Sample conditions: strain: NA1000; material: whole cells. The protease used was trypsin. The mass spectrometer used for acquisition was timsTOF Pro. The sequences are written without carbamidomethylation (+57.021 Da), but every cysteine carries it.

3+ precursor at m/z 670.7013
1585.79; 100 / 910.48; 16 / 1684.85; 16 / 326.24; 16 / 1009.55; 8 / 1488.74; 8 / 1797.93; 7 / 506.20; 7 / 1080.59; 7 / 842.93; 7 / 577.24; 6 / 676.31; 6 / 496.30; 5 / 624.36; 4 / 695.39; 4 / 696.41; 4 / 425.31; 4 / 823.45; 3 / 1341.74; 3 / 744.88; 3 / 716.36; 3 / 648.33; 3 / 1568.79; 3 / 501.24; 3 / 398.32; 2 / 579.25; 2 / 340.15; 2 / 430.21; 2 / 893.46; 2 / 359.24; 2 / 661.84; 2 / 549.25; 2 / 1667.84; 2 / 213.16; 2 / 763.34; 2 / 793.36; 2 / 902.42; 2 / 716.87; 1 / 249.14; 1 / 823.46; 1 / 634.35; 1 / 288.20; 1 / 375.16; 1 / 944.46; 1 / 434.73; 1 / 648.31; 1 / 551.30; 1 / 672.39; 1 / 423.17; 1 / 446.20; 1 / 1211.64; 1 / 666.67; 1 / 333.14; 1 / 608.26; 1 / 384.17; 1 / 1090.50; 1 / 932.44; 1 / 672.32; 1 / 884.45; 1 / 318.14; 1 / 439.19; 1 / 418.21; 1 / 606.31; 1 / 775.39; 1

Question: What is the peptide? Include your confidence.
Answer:
1. VIIVPGYGMAVSQAQHALR - 99%

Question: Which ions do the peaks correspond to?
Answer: y2+ (288.20) | y3+ (359.24) | y4+ (496.30) | y5+ (624.36) | y6+ (695.39) | y7+ (823.45) | y8+ (910.48) | y9+ (1009.55) | y10+ (1080.59) | y11+ (1211.64) | y11++ (606.31) | y13++ (716.36) | y14+ (1488.74) | y14++ (744.88) | y15+ (1585.79) | y16+ (1684.85) | y16++ (842.93) | y17+ (1797.93) | b2+ (213.16) | b3+ (326.24) | b4+ (425.31) | y8-NH3+ (893.46) | y15-NH3+ (1568.79) | y16-NH3+ (1667.84) | internal-PGYG (375.16) | internal-YGMA (423.17) | internal-PGYGMA (577.24)

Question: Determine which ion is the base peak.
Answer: The ion y15+ gives the peak at m/z 1585.79; it corresponds to the last 15 residues (PGYGMAVSQAQHALR), charge 1+.